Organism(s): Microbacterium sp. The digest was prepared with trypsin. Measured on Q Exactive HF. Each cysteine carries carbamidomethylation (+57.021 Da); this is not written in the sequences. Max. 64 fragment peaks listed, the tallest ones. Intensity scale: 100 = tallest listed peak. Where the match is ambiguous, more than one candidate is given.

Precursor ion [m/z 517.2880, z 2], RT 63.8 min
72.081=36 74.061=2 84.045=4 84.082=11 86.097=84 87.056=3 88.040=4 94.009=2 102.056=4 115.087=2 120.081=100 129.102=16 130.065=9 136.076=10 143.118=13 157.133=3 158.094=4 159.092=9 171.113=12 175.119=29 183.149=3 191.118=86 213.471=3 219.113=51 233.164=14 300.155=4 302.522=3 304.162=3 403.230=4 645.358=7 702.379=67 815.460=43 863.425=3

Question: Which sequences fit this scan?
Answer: AFLGELVER [firm, 99%]

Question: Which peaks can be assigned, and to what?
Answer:
72.081  imm V
84.045  imm E-18
86.097  imm L/I
102.056  imm E
120.081  imm F
143.118  int(LG-28)
158.094  y1-17
171.113  int(LG)
175.119  y1
191.118  a2
219.113  b2
300.155  int(LGE)
304.162  y2
403.230  y3
645.358  y5
702.379  y6
815.460  y7

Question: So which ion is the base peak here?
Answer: Ion: imm F. m/z: 120.081. Corresponds to the immonium ion of phenylalanine.

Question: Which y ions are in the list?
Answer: y1, y2, y3, y5, y6 and y7.

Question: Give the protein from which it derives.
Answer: Sensor histidine kinase (NMQ05_10795, A0ACD4B2H0, Microbacterium maritypicum), residues 369 to 377 (not unique: other genes encoding it, 1).

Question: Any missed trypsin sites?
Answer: None present.